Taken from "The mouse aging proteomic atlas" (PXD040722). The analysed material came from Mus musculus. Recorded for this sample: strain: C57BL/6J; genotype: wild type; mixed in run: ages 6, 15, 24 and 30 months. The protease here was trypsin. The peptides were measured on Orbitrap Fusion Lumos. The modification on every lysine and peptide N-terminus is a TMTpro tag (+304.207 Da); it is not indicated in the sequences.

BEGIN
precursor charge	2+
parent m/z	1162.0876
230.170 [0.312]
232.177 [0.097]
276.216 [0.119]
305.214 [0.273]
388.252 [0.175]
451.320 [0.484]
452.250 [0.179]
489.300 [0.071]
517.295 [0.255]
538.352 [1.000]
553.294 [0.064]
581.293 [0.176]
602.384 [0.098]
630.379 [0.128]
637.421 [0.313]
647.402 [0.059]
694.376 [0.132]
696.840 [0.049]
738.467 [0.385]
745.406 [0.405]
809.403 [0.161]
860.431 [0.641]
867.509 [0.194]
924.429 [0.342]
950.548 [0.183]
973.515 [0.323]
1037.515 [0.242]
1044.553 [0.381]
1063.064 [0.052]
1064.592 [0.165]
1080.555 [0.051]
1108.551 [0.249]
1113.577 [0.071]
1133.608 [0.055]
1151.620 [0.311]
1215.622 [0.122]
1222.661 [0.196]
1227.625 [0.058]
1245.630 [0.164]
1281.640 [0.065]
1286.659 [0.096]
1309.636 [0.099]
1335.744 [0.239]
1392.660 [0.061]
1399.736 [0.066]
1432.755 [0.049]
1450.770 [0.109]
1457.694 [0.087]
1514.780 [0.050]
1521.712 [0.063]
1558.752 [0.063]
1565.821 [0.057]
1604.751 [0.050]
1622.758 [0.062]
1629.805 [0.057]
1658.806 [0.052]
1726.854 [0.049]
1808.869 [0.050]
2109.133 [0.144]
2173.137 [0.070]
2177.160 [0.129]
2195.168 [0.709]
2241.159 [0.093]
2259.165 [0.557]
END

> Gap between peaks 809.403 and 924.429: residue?
A residue mass of 115.027, that of aspartate (D), matches the observed gap of 115.026.

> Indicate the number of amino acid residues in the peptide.
The peptide has 15 residues.

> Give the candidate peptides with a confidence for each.
M[Oxidation]EIDDLASNM[Oxidation]ETVSK - 0.99

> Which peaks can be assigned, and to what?
305.214: tag ion | 451.320: y1 | 452.250: b1 | 517.295: b2-CH4SO | 538.352: y2 | 553.294: a2 | 581.293: b2 | 630.379: b3-CH4SO | 637.421: y3 | 694.376: b3 | 738.467: y4 | 745.406: b4-CH4SO | 809.403: b4 | 860.431: b5-CH4SO | 867.509: y5 | 924.429: b5 | 950.548: y6-CH4SO | 973.515: b6-CH4SO | 1037.515: b6 | 1044.553: b7-CH4SO | 1064.592: y7-CH4SO | 1080.555: a7 | 1108.551: b7 | 1151.620: y8-CH4SO | 1215.622: y8 | 1222.661: y9-CH4SO | 1245.630: b9-CH4SO | 1281.640: a9 | 1286.659: y9 | 1309.636: b9 | 1335.744: y10-CH4SO | 1392.660: b10-CH4SO | 1399.736: y10 | 1450.770: y11-CH4SO | 1514.780: y11 | 1521.712: b11-CH4SO | 1622.758: b12-CH4SO | 1629.805: y12